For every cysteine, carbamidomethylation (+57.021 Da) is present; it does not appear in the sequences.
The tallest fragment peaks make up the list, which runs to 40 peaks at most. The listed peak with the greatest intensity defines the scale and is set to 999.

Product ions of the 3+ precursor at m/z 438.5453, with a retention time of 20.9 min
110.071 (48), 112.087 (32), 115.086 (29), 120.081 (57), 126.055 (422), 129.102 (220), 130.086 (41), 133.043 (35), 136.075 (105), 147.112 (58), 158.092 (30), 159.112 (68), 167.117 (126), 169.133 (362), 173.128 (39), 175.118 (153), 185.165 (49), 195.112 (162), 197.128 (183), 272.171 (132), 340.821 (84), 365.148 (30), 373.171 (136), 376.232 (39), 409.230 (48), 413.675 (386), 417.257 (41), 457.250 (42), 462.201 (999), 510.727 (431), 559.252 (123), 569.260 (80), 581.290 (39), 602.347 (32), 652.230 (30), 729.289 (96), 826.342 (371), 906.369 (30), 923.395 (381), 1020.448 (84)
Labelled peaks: 110.071 Imm-H; 112.087 Imm-R-NH3; 133.043 Imm-C(cam); 158.092 y1-NH3; 167.117 int(PP-CO); 169.133 a2; 175.118 y1; 195.112 int(PP); 197.128 b2; 272.171 y2; 340.821 y8 3+; 365.148 y5 2+; 373.171 y9 3+; 409.230 y3; 413.675 y6 2+; 462.201 y7 2+; 510.727 y8 2+; 559.252 y9 2+; 569.260 y4; 652.230 int(PPCCH); 729.289 y5; 826.342 y6; 906.369 y7-NH3; 923.395 y7; 1020.448 y8
Sequences that fit:
  VPPPPPCCHPR, probability 0.99
Molecular formula: C57H88N18O14S2
Theoretical neutral mass: 1312.6169 Da
Mass error: -2.1 ppm
Share of listed intensity explained: 78%
Bonds covered: 9 of 10
Observed mass: 1312.614 Da

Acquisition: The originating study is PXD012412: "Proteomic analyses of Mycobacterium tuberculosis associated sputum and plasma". Organisms in this study: Mycobacterium tuberculosis and Homo sapiens. Proteolysis: trypsin. Fragmentation by HCD; spectra measured on Q Exactive.